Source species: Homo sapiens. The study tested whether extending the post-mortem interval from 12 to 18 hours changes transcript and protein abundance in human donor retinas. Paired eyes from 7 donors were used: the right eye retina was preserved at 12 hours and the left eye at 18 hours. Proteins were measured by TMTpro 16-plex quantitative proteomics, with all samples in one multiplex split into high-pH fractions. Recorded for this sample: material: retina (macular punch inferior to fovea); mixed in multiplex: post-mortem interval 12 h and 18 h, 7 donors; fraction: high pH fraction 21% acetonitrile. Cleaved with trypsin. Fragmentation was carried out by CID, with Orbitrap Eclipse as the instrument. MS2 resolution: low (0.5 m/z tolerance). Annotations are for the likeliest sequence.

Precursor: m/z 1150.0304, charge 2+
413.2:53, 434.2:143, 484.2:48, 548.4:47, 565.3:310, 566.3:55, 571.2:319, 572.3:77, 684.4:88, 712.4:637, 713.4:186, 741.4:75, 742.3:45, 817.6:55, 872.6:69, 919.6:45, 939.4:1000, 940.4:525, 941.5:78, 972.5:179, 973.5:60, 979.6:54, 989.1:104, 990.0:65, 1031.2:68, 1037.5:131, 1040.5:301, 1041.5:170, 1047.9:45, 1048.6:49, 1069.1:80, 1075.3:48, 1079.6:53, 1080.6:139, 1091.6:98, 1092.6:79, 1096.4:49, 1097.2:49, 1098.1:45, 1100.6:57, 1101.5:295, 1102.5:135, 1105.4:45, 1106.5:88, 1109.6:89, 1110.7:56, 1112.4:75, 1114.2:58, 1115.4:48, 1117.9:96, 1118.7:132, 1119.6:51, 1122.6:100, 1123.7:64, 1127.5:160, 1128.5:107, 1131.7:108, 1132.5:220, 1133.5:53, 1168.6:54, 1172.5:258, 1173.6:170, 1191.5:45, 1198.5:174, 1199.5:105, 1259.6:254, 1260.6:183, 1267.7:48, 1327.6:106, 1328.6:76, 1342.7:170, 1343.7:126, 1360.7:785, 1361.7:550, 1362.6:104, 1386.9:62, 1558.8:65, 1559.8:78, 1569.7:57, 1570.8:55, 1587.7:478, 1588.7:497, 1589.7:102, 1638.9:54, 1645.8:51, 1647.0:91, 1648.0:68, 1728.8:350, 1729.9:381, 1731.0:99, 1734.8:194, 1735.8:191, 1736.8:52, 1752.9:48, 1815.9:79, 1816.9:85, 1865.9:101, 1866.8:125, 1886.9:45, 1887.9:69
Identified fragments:
| m/z | ion |
|---|---|
| 413.2 | y3 +SC[+47.9847]R |
| 484.2 | y4 +A |
| 571.2 | y5 +S |
| 741.4 | y7 +GI |
| 939.4 | y9 +PT |
| 1040.5 | y10 +T |
| 1127.5 | y11 +S |
| 1198.5 | y12 +A |
| 1327.6 | y13 +E |
| 1587.7 | y15 +PY |
| 1734.8 | y16 +F |
| 1865.9 | y17 +M |
| 434.2 | b1 +[+304.2071]-E |
| 565.3 | b2 +M |
| 712.4 | b3 +F |
| 972.5 | b5 +PY |
| 1101.5 | b6 +E |
| 1172.5 | b7 +A |
| 1259.6 | b8 +S |
| 1360.7 | b9 +T |
| 1558.8 | b11 +PT |
| 1728.8 | b13 +GI |
| 1815.9 | b14 +S |
| 1886.9 | b15 +A |
| 1569.7 | y15-H2O |
| 1342.7 | b9-H2O |
| 684.4 | a3 or y6 |
| 566.3 | b2 13C |
| 572.3 | y5 13C |
| 713.4 | b3 13C |
| 742.3 | y7 13C |
| 940.4 | y9 13C |
| 973.5 | b5 13C |
| 1041.5 | y10 13C |
| 1102.5 | b6 13C |
| 1128.5 | y11 13C |
| 1173.6 | b7 13C |
| 1199.5 | y12 13C |
| 1260.6 | b8 13C |
| 1328.6 | y13 13C |
| 1343.7 | b9-H2O 13C |
| 1361.7 | b9 13C |
| 1559.8 | b11 13C |
| 1570.8 | y15-H2O 13C |
| 1588.7 | y15 13C |
| 1729.9 | b13 13C |
| 1735.8 | y16 13C |
| 1816.9 | b14 13C |
| 1866.8 | y17 13C |
Best candidate: [+304.2071]-EMFPYEASTPTGISASC[+47.9847]R
ID confidence: probable
Mods: a TMTpro tag on the N-terminus and trioxidation on C17 | Elemental formula: C91[13C]7H152N22[15N]2O35S2 | Monoisotopic mass: 2298.0469 Da | Mass error: -0.3 ppm | Intensity explained: 74% | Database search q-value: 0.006 | Protein match: Lamina-associated polypeptide 2, isoforms beta/gamma (TMPO, P42167) | Neutral mass: 2298.046 Da